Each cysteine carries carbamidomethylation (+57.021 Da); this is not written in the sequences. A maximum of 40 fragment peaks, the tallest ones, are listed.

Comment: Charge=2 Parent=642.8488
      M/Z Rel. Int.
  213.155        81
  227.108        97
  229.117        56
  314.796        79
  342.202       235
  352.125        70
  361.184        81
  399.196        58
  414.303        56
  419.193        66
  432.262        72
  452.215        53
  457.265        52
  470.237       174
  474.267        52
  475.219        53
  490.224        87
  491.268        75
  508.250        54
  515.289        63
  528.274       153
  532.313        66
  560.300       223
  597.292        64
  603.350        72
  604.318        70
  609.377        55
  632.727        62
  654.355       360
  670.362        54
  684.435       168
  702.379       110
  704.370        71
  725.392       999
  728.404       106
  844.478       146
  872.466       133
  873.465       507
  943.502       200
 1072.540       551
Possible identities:
1. LVEAFAAIAHDK (confident)
Precursor error: -3.4 ppm | Share of listed intensity explained: 57% | Cleavages seen: 8 of 11 | Source protein: Methionine synthase (Amuc_1961, B2UNQ8) | Location: 1150-1161 | Residues whose order the peaks leave open: L1-V2, H10-K12
Annotation: 229.117 = int(VE), 342.202 = b3, 361.184 = int(AFAA), 399.196 = y3, 419.193 = int(EAFA), 470.237 = y4, 532.313 = a5, 560.300 = b5, 654.355 = y6, 702.379 = b7, 725.392 = y7, 872.466 = y8, 943.502 = y9, 1072.540 = y10

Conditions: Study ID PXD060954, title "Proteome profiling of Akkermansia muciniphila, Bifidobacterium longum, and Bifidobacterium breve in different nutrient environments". The sample was taken from Akkermansia muciniphila ATCC BAA-835. Cell pellets lysed in 8 M urea, reduced, FASP alkylation and trypsin digestion, C18 ZipTip desalting; nanoElute C18 (25 cm Aurora) separation on a timsTOF Pro in positive DDA-PASEF mode; spectral counting (NSAF) quantification. Experimental condition: strain: ATCC BAA-835; treatment: monoculture; medium: BHI base medium; material: cell pellet; time: 24 h. Cleaved with trypsin. The experiment used timsTOF Pro as its mass spectrometer.